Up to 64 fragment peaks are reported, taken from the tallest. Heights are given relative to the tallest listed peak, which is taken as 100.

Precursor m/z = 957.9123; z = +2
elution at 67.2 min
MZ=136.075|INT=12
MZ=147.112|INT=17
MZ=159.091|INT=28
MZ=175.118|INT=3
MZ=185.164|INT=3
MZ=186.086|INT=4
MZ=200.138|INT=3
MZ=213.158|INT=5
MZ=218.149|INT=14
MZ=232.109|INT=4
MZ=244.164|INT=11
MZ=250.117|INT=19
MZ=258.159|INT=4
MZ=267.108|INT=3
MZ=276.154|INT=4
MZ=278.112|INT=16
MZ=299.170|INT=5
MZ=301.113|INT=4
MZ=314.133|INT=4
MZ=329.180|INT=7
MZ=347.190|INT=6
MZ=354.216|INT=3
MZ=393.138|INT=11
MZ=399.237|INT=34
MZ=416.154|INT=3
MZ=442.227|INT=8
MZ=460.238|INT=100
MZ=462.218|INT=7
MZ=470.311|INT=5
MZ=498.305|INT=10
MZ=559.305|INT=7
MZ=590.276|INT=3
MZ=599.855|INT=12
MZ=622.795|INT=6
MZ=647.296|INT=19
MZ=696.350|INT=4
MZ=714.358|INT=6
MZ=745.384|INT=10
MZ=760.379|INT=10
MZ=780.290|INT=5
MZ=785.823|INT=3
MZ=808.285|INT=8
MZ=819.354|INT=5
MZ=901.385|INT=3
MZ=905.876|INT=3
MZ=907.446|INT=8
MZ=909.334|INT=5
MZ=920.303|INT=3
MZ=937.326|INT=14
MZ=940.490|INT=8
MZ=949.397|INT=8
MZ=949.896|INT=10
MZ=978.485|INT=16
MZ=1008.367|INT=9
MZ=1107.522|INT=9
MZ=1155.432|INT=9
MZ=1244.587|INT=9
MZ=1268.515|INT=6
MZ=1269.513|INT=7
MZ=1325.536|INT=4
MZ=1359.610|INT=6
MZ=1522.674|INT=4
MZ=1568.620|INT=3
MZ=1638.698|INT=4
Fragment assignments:
- immonium Y, 136.075
- y1, 147.112
- internal GQ, 186.086
- y2-H2O, 200.138
- y2, 218.149
- a2, 250.117
- internal HE, 267.108
- b2, 278.112
- internal LGQ, 299.170
- internal GQD, 301.113
- y3-H2O, 329.180
- y3, 347.190
- b3, 393.138
- internal YDH, 416.154
- y4, 462.218
- y5, 590.276
- y11²⁺, 622.795
- y6, 647.296
- y7, 760.379
- a6, 780.290
- b6, 808.285
- y14²⁺, 819.354
- y8, 907.446
- a7, 909.334
- b7-NH3, 920.303
- b7, 937.326
- prec-NH3²⁺, 949.397
- prec-NH3²⁺ isotope, 949.896
- y9, 978.485
- b8, 1008.367
- y10, 1107.522
- b9, 1155.432
- y11, 1244.587
- b10, 1268.515
- b10 isotope, 1269.513
- b11, 1325.536
- y12, 1359.610
- y13, 1522.674
- b13, 1568.620
First choice: NYDYDHEAFLGQDEAK (confidence 99%)
Elemental formula: C84H115N21O31 | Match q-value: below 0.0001 | From protein: Calumenin a (CALU, A0A671UDV4) | Protein positions: 44-59 | Protein's organism: Sparus aurata | Precursor neutral mass: 1913.810 Da

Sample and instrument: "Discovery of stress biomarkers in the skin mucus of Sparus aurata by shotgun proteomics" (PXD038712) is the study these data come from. Sample from Sparus aurata. Sample details: material: skin mucus; treatment: hypoxia. For digestion, trypsin was used. The peptides were measured on Q Exactive.